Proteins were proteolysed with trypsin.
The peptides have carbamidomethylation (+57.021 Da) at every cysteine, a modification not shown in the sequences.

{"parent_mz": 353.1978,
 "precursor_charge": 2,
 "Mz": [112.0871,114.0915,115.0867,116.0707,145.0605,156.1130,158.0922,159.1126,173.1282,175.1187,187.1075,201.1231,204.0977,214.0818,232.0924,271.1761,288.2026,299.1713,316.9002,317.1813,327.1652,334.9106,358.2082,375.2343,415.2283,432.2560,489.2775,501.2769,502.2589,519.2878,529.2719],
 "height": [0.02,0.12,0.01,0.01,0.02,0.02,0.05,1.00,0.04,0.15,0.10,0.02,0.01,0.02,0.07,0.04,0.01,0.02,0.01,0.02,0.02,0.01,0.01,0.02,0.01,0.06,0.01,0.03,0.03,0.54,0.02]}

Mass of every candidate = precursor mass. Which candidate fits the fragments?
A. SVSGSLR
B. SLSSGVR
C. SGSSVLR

Select A (SVSGSLR). Count of matched b and y ions: 6 for A, 2 for B and 4 for C.

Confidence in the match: very strong
Fragment ions: 175.1187 y1, 288.2026 y2, 375.2343 y3, 432.2560 y4, 519.2878 y5, 187.1075 b2, 158.0922 y1-NH3, 271.1761 y2-NH3, 358.2082 y3-NH3, 415.2283 y4-NH3, 501.2769 y5-H2O, 502.2589 y5-NH3, 159.1126 a2, 145.0605 SG internal, 173.1282 SL-CO internal, 201.1231 SL internal, 214.0818 SGS-H2O internal, 232.0924 SGS internal, 112.0871 Imm-R-NH3